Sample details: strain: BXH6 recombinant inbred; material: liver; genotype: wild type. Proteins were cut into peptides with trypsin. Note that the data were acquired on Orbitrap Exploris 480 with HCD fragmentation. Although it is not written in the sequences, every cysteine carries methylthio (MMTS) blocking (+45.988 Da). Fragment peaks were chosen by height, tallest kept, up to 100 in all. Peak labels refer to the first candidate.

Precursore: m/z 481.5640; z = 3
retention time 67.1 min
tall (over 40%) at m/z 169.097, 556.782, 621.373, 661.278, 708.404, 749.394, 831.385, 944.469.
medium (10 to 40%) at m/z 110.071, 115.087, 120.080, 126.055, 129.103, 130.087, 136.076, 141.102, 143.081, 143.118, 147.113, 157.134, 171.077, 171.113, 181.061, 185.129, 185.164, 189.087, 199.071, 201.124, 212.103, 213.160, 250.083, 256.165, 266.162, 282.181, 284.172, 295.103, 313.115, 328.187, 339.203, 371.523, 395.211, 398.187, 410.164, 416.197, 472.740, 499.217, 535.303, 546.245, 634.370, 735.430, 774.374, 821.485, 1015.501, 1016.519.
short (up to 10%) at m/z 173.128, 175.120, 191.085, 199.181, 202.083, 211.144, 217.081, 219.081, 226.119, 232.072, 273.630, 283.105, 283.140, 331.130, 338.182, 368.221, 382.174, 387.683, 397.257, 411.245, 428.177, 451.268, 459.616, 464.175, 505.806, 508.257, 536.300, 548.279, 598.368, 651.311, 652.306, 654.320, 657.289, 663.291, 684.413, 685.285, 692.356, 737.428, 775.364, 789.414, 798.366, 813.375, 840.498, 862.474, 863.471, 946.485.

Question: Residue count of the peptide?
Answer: Residues: 13.

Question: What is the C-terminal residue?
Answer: The residue is lysine (K).

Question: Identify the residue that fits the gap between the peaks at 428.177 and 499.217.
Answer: The separation is 71.040, consistent with alanine (A) at residue mass 71.037.

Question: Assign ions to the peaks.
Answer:
m/z 147.113: y1 +K
m/z 284.172: y2 +H
m/z 397.257: y3 +L
m/z 546.245: y4 +C
m/z 273.630: y4++
m/z 661.278: y5 +D
m/z 774.374: y6 +I
m/z 387.683: y6++
m/z 831.385: y7 +G
m/z 416.197: y7++
m/z 944.469: y8 +L
m/z 472.740: y8++
m/z 1015.501: y9 +A
m/z 508.257: y9++
m/z 556.782: y10++ +P
m/z 371.523: y10+++
m/z 217.081: b2 +ES
m/z 331.130: b3 +N
m/z 428.177: b4 +P
m/z 499.217: b5 +A
m/z 129.103: y1-H2O
m/z 130.087: y1-NH3
m/z 266.162: y2-H2O
m/z 813.375: y7-H2O
m/z 199.071: b2-H2O
m/z 313.115: b3-H2O
m/z 410.164: b4-H2O
m/z 651.311: b7-H2O
m/z 189.087: a2
m/z 282.181: int. PAL
m/z 283.140: int. NPA
m/z 339.203: int. PALG
m/z 110.071: imm. H

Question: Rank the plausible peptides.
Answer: ESNPALGIDCLHK
Match probability: 99%
Other possibilities: none
Further peaks fit a co-eluting peptide: AALSGLLYR [z=2] - b2 143.081, y1 175.120, b3 256.165, y2 338.182, y3 451.268, y5 621.373, y6 708.404, y7 821.485